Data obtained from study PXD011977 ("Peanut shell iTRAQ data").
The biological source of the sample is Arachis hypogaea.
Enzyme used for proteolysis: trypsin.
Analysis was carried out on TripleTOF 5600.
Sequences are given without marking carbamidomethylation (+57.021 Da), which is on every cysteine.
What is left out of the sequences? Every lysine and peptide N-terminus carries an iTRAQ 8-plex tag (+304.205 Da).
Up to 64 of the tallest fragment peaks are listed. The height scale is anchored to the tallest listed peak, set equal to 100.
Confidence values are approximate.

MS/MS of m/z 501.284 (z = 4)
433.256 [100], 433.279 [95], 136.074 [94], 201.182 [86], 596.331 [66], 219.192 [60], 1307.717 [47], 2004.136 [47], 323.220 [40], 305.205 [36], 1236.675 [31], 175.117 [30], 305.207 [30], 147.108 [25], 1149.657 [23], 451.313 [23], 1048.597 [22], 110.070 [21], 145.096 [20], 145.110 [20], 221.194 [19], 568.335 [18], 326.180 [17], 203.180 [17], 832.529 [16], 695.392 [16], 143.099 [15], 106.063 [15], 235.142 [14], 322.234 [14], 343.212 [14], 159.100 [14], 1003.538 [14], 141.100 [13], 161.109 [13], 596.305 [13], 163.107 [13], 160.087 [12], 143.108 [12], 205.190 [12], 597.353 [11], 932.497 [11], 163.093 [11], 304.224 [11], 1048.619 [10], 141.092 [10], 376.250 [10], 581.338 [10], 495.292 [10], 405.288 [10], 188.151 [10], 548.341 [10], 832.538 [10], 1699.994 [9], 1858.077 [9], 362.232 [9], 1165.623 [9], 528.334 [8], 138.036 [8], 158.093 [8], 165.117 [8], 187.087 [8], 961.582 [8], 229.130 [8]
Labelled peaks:
136.07  immonium Y
158.09  y1-17
175.12  y1
229.13  y2-17
326.18  y3-17
343.21  y3
433.28  b1
568.34  a2
596.33  b2
695.39  b3
832.53  y5
961.58  y6
1048.60  y7
1149.66  y8
1236.68  y9
1307.72  y10
Match: QYVASTSEGKPAR
Confidence: 99%
Also possible: nothing close
Modified residues: only the fixed ones; Calculated mass: 2001.1105 Da; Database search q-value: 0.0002; Protein match: Acyl-CoA dehydrogenase IBR3 (Ahy_Scaffold6g108257, A0A444WQ05); Residues: 190-202; Species: Arachis hypogaea; Neutral mass: 2001.107 Da; Order not shown by the fragments: G9-K10, P11-A12